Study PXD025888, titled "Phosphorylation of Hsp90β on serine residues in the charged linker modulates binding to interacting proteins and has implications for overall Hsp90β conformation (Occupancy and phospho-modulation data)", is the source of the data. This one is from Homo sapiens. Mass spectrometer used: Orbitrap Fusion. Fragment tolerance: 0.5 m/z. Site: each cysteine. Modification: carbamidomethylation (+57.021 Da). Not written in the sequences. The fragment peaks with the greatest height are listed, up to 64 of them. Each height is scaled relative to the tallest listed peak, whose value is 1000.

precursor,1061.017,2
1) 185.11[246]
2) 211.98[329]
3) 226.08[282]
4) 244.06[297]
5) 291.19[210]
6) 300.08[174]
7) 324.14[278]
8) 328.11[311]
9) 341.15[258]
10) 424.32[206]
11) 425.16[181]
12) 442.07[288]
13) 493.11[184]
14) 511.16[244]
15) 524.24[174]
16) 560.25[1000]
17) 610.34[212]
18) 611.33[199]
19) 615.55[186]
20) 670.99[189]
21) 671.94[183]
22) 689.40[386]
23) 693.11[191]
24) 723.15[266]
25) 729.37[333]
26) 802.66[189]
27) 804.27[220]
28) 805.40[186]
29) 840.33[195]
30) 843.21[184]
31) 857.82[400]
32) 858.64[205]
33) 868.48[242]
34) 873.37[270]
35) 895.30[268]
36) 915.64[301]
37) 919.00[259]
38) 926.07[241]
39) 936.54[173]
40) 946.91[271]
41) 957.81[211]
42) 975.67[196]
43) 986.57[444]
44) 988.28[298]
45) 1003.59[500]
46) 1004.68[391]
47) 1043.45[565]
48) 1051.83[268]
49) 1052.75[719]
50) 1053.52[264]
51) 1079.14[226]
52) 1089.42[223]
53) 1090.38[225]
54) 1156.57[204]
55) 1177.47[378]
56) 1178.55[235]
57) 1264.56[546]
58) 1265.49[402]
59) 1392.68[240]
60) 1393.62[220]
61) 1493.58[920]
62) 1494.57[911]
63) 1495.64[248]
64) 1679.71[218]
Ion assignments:
y2: 291.19
y5: 560.25
y6: 689.40
y7: 804.27
y9: 1003.59
y10: 1090.38
y11: 1177.47
y12: 1264.56
y13: 1392.68
y14: 1493.58
y16: 1679.71
b2: 211.98
b3: 341.15
b4: 442.07
b7: 729.37
b3-NH3: 324.14
b5-H2O: 511.16
b6-H2O: 610.34
b8-NH3 or y16^2+: 840.33
precursor-H2O^2+: 1051.83
precursor-NH3^2+: 1052.75
y9 iso1: 1004.68
y11 iso1: 1178.55
y12 iso1: 1265.49
y13 iso1: 1393.62
y14 iso1: 1494.57
Proposed sequence: NPETSVTQSSSAQDEPATK(+8)K(+8), probability 99%
Calculated monoisotopic mass: 2120.0204 Da
Bond coverage: 13 of 19
From protein: Pre-mRNA-splicing factor CWC22 homolog (CWC22, Q9HCG8)
Organism: Homo sapiens
Residues whose order the peaks leave open: N1-P2, S5-V6, A12-Q13, P16-T18